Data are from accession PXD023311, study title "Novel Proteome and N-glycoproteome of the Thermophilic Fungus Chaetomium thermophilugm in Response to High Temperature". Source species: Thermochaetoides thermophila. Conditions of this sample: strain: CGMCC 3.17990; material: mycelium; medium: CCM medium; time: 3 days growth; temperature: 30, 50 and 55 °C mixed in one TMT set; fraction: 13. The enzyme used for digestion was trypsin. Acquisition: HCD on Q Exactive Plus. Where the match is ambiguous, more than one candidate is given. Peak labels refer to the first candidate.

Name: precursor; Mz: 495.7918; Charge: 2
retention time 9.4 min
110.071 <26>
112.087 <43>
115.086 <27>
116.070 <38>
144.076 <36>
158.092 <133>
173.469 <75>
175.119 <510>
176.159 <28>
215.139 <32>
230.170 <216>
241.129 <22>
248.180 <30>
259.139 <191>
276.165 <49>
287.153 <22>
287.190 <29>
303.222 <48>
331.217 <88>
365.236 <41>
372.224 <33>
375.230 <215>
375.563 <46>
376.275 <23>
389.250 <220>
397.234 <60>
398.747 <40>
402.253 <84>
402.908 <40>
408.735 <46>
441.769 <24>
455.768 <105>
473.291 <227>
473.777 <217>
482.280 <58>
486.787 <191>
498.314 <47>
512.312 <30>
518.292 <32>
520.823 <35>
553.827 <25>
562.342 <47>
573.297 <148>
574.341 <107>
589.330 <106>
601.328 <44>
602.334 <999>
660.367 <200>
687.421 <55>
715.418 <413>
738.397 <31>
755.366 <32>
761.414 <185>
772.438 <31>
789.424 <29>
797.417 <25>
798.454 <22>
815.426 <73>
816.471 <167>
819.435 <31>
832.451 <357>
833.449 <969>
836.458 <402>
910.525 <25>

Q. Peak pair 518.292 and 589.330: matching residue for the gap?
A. Subtraction gives 71.038, which matches the residue mass of alanine (A) (71.037).

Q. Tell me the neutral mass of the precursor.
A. Neutral mass: 989.569 Da; formula: (m/z − 1.00728) × 2.

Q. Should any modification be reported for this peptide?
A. Yes. Modification list: a TMT 6/10/11-plex tag on the N-terminus.

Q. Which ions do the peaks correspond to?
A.
y1: 175.119
y2: 276.165
y3: 389.250
y4: 518.292
y5: 589.330
y6: 660.367
b1: 331.217
b2: 402.253
b3: 473.291
b4: 602.334
b5: 715.418
b6: 816.471
y1-NH3: 158.092
y2-NH3: 259.139
y3-NH3: 372.224
b6-H2O: 798.454
a1: 303.222
a4: 574.341
a5: 687.421
precursor-H2O²⁺: 486.787
internal IT: 215.139
R-NH3 immonium: 112.087
intact tag: 230.170

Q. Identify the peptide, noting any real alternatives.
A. (+229.16)-TAAEITR (confidence 0.99)

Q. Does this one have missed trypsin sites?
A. Zero.